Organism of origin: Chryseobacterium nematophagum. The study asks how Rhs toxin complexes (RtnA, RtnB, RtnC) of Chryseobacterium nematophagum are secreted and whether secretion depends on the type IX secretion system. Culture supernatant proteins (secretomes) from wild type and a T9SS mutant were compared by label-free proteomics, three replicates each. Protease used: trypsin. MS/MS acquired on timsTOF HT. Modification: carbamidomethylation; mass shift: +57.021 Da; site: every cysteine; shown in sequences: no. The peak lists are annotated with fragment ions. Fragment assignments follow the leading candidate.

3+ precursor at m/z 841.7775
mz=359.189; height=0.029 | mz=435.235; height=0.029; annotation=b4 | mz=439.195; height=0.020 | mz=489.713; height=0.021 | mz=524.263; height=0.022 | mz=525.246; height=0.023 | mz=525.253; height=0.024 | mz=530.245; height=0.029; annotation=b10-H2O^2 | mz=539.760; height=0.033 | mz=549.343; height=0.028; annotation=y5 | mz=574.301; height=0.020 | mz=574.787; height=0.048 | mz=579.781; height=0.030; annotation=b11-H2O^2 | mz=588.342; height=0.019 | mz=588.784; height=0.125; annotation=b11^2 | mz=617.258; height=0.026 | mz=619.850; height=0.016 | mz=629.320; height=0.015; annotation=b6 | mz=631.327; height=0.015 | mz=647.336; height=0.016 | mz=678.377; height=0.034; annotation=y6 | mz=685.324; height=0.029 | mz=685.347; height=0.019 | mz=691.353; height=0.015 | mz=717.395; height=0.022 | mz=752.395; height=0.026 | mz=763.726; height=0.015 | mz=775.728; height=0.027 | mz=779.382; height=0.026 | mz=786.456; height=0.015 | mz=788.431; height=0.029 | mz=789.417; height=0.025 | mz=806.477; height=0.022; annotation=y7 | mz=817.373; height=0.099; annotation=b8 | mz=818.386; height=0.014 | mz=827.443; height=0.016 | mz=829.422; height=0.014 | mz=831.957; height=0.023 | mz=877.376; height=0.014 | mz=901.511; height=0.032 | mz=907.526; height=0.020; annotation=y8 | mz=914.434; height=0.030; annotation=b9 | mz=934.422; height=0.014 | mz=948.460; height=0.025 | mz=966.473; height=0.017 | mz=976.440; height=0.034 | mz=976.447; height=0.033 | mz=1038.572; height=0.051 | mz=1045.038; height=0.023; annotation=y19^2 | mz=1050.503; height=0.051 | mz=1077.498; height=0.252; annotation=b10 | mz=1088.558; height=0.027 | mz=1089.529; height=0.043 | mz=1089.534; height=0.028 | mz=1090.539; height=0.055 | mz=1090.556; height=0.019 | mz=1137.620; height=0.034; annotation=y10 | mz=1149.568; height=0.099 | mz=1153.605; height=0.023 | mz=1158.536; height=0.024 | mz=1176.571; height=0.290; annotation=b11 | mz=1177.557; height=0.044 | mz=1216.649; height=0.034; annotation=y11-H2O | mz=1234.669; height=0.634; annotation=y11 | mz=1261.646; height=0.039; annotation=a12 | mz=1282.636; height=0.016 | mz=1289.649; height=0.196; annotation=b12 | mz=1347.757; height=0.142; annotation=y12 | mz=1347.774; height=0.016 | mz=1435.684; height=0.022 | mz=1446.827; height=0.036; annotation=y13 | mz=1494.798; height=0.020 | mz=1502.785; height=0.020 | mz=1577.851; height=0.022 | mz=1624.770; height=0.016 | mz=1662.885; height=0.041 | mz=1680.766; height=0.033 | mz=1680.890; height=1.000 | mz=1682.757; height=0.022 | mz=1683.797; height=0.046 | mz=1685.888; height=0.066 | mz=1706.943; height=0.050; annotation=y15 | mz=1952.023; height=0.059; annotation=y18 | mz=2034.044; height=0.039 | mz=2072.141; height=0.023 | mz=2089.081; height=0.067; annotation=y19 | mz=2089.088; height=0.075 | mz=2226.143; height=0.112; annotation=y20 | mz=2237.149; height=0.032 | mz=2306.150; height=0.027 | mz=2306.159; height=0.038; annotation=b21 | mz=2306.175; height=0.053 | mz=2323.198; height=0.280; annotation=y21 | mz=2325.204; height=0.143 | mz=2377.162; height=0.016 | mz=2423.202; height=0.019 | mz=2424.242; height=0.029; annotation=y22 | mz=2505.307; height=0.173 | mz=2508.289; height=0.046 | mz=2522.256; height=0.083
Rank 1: VTPHHGGMPYVLPTETKEFLAAK
Reliability: 99%
Elemental formula: C116H179N29O32S
Monoisotopic mass: 2522.2992 Da
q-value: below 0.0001
Source protein: Dipeptidase (D1632_11860, A0A3M7L6U5)
Residues: 363-385
Measured neutral mass: 2522.311 Da